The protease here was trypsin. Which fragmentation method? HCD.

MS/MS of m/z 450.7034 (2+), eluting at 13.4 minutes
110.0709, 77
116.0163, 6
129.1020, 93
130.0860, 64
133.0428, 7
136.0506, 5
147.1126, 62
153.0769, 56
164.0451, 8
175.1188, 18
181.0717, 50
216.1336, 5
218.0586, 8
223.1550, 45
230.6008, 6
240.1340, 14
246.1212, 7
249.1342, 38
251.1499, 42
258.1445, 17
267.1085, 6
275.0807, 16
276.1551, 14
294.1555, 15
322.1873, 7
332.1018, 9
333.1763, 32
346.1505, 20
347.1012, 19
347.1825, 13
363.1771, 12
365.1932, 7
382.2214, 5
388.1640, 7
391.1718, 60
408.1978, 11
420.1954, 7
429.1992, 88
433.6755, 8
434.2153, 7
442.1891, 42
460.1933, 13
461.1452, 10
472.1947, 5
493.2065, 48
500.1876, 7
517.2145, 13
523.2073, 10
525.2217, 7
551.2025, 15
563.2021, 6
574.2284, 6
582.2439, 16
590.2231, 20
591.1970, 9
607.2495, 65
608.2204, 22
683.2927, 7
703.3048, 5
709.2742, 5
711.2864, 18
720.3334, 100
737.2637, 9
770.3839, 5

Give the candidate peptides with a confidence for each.
1) (carb)-HLNC(cam)GEK [near certain, 99%]

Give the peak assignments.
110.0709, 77 imm. H
116.0163, 6 ?
129.1020, 93 y1-H2O+
130.0860, 64 y1-NH3+
133.0428, 7 imm. C(cam)
136.0506, 5 ?
147.1126, 62 y1+
153.0769, 56 a1+
164.0451, 8 ?
175.1188, 18 ?
181.0717, 50 b1+
216.1336, 5 ?
218.0586, 8 int. C(cam)G
223.1550, 45 ?
230.6008, 6 ?
240.1340, 14 ?
246.1212, 7 ?
249.1342, 38 ?
251.1499, 42 ?
258.1445, 17 y2-H2O+
267.1085, 6 ?
275.0807, 16 int. NC(cam)
276.1551, 14 y2+
294.1555, 15 b2+
322.1873, 7 ?
332.1018, 9 int. NC(cam)G
333.1763, 32 y3+
346.1505, 20 ?
347.1012, 19 int. C(cam)GE
347.1825, 13 ?
363.1771, 12 ?
365.1932, 7 ?
382.2214, 5 ?
388.1640, 7 int. LNC(cam)
391.1718, 60 b3-NH3+
408.1978, 11 b3+
420.1954, 7 ?
429.1992, 88 ?
433.6755, 8 ?
434.2153, 7 ?
442.1891, 42 prec-NH3++
460.1933, 13 ?
461.1452, 10 int. NC(cam)GE
472.1947, 5 ?
493.2065, 48 y4+
500.1876, 7 ?
517.2145, 13 ?
523.2073, 10 ?
525.2217, 7 ?
551.2025, 15 b4-NH3+
563.2021, 6 ?
574.2284, 6 ?
582.2439, 16 ?
590.2231, 20 y5-NH3+
591.1970, 9 ?
607.2495, 65 y5+
608.2204, 22 b5-NH3+
683.2927, 7 ?
703.3048, 5 y6-NH3+
709.2742, 5 ?
711.2864, 18 ?
720.3334, 100 y6+
737.2637, 9 b6-NH3+
770.3839, 5 ?

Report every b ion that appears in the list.
b1, b2 and b3.

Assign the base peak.
For m/z 720.3334, the assignment is y6+: the last 6 residues (LNCGEK), charge 1+.

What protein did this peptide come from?
Semenogelin-2 (SEMG2, Q02383), residues 357 to 363.